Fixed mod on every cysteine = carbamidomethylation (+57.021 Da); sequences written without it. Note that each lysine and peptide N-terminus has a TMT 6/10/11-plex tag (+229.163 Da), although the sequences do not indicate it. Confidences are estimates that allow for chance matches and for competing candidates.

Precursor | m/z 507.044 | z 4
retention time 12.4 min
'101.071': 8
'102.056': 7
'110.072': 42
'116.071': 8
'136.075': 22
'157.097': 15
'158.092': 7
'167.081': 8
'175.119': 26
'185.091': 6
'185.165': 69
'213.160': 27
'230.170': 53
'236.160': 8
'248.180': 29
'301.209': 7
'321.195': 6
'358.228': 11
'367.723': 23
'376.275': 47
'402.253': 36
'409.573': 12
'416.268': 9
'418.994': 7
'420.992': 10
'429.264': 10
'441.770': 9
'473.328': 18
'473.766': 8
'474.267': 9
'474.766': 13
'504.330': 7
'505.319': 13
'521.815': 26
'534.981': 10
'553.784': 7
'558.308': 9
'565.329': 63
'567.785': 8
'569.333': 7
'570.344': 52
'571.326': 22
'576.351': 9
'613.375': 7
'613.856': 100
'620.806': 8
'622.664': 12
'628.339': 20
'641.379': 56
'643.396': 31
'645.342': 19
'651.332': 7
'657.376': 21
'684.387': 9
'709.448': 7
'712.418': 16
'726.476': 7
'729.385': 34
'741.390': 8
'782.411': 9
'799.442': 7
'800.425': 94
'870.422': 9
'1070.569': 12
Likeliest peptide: ATPAAASPSSAASPRPK (secure)
Modified residues: only the fixed ones | Formula: C82[13C]8H151N23[15N]2O27 | Theoretical neutral mass: 2024.1420 Da | Backbone bonds with an ion: 12 of 16 | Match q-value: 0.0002 | Order not shown by the fragments: P3-A4, A11-S13, P14-R15
Ions assigned: 230.170 = whole tag, 301.209 = b1, 376.275 = y1, 402.253 = b2, 409.573 = y10+++, 473.328 = y2, 521.815 = y8++, 565.329 = y9++, 570.344 = b4, 613.856 = y10++, 641.379 = b5, 657.376 = y11++, 684.387 = y12-NH3++, 709.448 = y4-NH3, 712.418 = b6, 726.476 = y4, 799.442 = b7, 1070.569 = b10

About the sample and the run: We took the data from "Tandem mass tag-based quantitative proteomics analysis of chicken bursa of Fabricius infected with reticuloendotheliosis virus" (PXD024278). Sample: Gallus gallus. The sample: strain: specific-pathogen-free chicken; material: bursa of Fabricius; fraction: 5. Digestion: trypsin. Instrument and fragmentation method: Q Exactive Plus, HCD.